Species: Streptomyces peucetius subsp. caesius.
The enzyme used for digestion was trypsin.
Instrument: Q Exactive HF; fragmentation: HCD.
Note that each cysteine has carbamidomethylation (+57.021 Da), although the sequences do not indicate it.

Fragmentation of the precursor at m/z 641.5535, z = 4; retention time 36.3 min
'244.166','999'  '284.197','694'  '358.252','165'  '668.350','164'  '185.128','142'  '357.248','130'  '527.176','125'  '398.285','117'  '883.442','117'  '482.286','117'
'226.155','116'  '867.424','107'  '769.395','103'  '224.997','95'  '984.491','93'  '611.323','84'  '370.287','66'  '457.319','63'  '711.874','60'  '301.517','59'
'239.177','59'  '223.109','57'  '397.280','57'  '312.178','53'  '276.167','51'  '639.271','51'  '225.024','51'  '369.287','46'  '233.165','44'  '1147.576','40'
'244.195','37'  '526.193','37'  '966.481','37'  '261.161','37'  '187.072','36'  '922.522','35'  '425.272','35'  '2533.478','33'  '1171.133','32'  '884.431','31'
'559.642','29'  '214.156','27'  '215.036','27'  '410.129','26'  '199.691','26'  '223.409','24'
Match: QGDNELKVVADCSYTNTGEGLHR - 90%
Molecular formula: C105H167N33O40S
Calculated mass: 2562.1769 Da
Cleavages seen: 7 of 22
Measured neutral mass: 2562.185 Da
Peak labels: 312.178 = y2, 482.286 = y4, 526.193 = b5-H2O, 527.176 = b5-NH3, 611.323 = y5, 639.271 = b6-H2O, 668.350 = y6, 769.395 = y7, 867.424 = b8-NH3, 883.442 = y8, 966.481 = b9-NH3, 984.491 = y9